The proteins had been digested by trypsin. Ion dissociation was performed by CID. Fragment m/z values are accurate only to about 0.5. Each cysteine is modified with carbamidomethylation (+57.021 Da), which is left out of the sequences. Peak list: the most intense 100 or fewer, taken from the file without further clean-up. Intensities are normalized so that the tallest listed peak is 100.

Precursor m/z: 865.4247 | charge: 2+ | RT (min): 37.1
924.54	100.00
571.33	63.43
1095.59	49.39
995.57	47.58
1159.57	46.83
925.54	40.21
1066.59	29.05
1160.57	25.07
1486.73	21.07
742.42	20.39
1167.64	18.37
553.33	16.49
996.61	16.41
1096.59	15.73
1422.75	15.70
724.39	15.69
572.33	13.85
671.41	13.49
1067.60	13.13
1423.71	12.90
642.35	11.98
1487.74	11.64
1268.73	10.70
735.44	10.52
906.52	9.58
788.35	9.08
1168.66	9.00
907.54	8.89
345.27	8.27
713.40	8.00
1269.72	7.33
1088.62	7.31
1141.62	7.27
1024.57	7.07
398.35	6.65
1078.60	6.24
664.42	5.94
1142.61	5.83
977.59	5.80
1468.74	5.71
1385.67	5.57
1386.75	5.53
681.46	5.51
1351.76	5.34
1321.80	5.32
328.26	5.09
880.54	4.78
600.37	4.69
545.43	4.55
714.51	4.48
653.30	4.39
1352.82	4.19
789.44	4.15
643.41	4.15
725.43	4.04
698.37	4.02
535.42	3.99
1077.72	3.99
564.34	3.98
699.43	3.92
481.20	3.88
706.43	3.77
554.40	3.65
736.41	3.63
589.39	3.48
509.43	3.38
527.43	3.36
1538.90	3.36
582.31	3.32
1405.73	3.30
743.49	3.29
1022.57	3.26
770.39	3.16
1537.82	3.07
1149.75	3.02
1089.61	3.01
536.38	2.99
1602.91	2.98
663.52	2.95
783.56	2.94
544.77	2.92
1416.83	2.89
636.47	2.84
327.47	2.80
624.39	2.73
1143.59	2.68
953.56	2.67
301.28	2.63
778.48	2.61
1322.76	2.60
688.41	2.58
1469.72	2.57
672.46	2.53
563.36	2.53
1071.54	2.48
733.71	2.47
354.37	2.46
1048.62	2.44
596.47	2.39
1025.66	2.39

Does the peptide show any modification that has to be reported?
Yes. Modification entry: oxidation on M4.

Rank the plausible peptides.
KGEM[+15.9949]TTAAPNAAPETPK [0.99]

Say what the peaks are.
345.27 = y3, 571.33 = y5, 642.35 = y6, 713.40 = y7, 924.54 = y9, 995.57 = y10, 1066.59 = y11, 1167.64 = y12, 1268.73 = y13, 563.36 = b5, 664.42 = b6, 735.44 = b7, 1088.62 = b11, 1159.57 = b12, 1385.67 = b14, 1486.73 = b15, 328.26 = y3-NH3, 553.33 = y5-H2O, 624.39 = y6-H2O, 906.52 = y9-H2O, 977.59 = y10-H2O, 1048.62 = y11-H2O, 788.35 = b8-H2O, 1071.54 = b11-NH3, 1141.62 = b12-H2O, 1468.74 = b15-H2O, 572.33 = y5 M+1, 643.41 = y6 M+1, 714.51 = y7 M+1, 736.41 = b7 M+1, 925.54 = y9 M+1, 996.61 = y10 M+1, 1067.60 = y11 M+1, 1089.61 = b11 M+1, 1160.57 = b12 M+1, 1168.66 = y12 M+1, 1269.72 = y13 M+1, 1386.75 = b14 M+1, 1487.74 = b15 M+1

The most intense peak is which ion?
mz=924.54; ion=y9; description=the last 9 residues (PNAAPETPK), charge 1+

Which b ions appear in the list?
b5, b6, b7, b11, b12, b14 and b15.

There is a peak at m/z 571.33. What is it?
m/z 571.33 corresponds to y5, i.e. the last 5 residues (PETPK), charge 1+.

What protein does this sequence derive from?
FecR protein domain-containing protein (B9G79_06095, A0A1Z3N6U7, Bdellovibrio bacteriovorus), residues 178 to 194.